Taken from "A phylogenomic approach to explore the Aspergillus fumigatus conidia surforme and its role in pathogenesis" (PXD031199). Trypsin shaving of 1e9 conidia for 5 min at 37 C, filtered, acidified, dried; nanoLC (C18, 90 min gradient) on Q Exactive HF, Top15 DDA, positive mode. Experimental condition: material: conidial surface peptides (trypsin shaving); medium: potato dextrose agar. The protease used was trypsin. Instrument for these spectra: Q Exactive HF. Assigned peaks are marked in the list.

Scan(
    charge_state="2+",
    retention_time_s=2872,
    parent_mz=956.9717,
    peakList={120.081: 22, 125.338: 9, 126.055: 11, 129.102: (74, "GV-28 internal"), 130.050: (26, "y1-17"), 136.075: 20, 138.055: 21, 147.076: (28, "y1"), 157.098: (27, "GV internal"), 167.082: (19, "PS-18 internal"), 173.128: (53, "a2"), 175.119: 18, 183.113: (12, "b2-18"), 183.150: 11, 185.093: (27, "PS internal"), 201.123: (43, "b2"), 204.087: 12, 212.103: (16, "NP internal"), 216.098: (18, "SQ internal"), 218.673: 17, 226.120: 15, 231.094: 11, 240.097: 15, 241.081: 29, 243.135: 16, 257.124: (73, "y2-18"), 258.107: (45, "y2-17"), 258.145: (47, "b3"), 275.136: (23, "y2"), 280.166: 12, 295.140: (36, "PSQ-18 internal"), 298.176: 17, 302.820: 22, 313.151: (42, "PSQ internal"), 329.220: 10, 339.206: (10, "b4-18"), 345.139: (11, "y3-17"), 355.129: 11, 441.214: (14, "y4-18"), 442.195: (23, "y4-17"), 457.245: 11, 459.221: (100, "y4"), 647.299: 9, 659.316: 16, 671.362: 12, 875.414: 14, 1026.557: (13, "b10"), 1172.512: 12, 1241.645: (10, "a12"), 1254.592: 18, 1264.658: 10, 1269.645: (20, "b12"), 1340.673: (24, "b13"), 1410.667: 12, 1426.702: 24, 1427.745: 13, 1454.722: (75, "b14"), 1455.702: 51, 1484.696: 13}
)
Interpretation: SLGVGDLVERNEANPSQQ
Conf.: 99%
Theoretical neutral mass: 1911.9286 Da; Precursor error: +0.1 ppm; Intensity explained: 64%; Cleavages seen: 8 of 17; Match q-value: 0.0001; Observed mass: 1911.929 Da